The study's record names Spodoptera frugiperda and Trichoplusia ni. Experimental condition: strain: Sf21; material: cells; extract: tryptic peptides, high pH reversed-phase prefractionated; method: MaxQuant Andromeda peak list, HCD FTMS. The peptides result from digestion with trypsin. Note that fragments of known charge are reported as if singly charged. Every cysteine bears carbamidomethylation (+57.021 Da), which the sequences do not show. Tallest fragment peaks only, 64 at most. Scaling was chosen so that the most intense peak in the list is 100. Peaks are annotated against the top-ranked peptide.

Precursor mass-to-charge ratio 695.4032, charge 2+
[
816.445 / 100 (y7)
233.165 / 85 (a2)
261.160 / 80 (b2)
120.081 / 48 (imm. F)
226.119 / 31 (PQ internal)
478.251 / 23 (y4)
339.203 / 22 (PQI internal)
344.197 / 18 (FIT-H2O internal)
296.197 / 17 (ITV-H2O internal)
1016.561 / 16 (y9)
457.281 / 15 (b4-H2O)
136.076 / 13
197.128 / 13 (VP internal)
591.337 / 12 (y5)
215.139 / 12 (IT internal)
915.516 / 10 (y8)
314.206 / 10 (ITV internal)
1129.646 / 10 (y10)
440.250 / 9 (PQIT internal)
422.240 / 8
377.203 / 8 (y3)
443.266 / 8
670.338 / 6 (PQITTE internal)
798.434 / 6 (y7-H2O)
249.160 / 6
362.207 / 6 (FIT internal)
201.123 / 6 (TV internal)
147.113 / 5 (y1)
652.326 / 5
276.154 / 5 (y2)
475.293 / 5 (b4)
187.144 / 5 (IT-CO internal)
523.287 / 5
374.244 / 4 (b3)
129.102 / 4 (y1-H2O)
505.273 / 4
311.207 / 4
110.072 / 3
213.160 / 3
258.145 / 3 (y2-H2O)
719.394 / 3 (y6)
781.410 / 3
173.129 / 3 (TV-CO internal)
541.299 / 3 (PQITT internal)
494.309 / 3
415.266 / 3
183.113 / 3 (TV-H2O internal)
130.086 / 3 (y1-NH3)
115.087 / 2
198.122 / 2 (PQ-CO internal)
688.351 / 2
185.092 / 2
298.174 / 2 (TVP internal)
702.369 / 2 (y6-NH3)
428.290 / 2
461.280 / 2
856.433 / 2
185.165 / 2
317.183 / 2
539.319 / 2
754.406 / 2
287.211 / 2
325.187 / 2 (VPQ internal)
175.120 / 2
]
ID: LFITVPQITTEK
Reliability: secure
Other possibilities: none found
Formula: C65H108N14O19
Theoretical neutral mass: 1388.7915 Da
Error: +0.2 ppm
Share of listed intensity explained: 87%
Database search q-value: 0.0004
Observed mass: 1388.792 Da